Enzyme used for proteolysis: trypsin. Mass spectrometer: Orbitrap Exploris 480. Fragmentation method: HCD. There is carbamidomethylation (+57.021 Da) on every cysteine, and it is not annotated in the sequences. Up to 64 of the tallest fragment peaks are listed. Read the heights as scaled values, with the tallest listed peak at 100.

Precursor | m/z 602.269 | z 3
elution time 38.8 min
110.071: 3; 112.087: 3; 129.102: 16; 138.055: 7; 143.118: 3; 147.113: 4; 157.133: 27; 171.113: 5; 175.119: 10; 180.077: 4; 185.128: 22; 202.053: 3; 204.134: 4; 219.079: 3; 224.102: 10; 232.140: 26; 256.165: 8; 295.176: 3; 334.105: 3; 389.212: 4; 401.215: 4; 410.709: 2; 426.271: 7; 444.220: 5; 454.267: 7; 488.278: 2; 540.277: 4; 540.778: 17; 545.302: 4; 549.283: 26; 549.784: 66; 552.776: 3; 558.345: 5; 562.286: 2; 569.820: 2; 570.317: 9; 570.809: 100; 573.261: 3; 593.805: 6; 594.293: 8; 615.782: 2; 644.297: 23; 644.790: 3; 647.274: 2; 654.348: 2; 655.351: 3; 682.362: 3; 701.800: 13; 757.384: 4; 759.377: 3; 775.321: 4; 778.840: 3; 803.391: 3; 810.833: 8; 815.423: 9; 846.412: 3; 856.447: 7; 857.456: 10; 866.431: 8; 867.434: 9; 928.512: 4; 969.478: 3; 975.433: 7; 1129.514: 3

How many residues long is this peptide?
A total of 18 residues.

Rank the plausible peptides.
#1 ALAM[Oxidation]DGTCTGEHGVGQGK | high

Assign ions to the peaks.
a2 = 157.133, y13++ = 644.297, b2 = 185.128, y1-H2O = 129.102, y14++ = 701.800, b3 = 256.165, y16++ = 810.833, y4 = 389.212, y6 = 545.302, y15++ = 775.321, y1 = 147.113, y2 = 204.134, y16-CH4SO++ = 778.840, y10 = 969.478, int(AM[Oxidation]D) = 334.105, Imm-H = 110.071, y7 = 682.362, y11 = 1129.514, y5 = 488.278, y12++ = 615.782

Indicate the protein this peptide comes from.
D-lactate dehydrogenase (cytochrome) (RL3261, Q1ME77, Rhizobium johnstonii), residues 416 to 433 (shared; other genes: 2).

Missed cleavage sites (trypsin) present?
Count: 0.

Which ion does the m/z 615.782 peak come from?
That's y12++ at m/z 615.782, in other words the last 12 residues (TCTGEHGVGQGK), charge 2+.

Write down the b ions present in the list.
b2 and b3.